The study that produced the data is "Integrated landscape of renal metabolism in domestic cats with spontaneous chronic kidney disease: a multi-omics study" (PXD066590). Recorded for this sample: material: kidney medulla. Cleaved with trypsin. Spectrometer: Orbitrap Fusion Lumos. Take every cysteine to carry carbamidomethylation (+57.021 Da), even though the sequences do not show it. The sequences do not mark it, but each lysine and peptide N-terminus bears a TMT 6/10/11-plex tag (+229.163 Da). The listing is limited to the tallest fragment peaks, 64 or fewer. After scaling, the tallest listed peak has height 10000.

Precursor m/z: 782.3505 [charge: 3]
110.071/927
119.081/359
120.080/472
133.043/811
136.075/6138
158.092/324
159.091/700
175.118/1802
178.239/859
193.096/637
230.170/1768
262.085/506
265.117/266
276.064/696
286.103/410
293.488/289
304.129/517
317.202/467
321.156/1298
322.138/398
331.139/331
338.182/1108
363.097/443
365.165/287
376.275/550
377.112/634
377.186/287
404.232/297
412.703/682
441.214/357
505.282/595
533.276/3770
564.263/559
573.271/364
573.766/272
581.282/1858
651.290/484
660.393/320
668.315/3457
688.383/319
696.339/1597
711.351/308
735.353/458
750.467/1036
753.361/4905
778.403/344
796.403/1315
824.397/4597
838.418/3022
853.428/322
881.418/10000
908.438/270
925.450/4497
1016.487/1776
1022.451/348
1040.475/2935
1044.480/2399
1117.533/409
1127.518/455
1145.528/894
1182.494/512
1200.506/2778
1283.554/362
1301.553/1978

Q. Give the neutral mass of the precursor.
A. In daltons, 2344.030, from (m/z − 1.00728) × 3.

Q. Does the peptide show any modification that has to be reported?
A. No.

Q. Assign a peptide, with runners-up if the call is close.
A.
  SSEYGAGYTCDSGLSGWYR: 0.99

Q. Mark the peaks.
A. y1 +R 175.118; y2 +Y 338.182; y4 +GW 581.282; y5 +S 668.315; y7 +GL 838.418; y8 +S 925.450; y9 +D 1040.475; y10 +C 1200.506; y11 +T 1301.553; b1 +S 317.202; b2 +S 404.232; b3 +E 533.276; b4 +Y 696.339; b5 +G 753.361; b6 +A 824.397; b7 +G 881.418; b8 +Y 1044.480; b9 +T 1145.528; y1-NH3 158.092; y2-NH3 321.156; y10-H2O 1182.494; y11-H2O 1283.554; b5-H2O 735.353; b9-H2O 1127.518; a3 505.282; a6 796.403; a7 853.428; a8 1016.487; a9 1117.533; int TC 262.085; int YT 265.117; int CD 276.064; int GYT-H2O 304.129; int GYT 322.138; int SGW 331.139; int CDS 363.097; int TCD 377.112; C(cam) immonium 133.043; Y immonium 136.075; W immonium 159.091; whole tag 230.170

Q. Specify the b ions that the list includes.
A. b1, b2, b3, b4, b5, b6, b7, b8 and b9.

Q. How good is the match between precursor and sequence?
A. A theoretical m/z of 782.3496 puts the error at +1.2 ppm.

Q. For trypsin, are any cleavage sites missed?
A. There are none.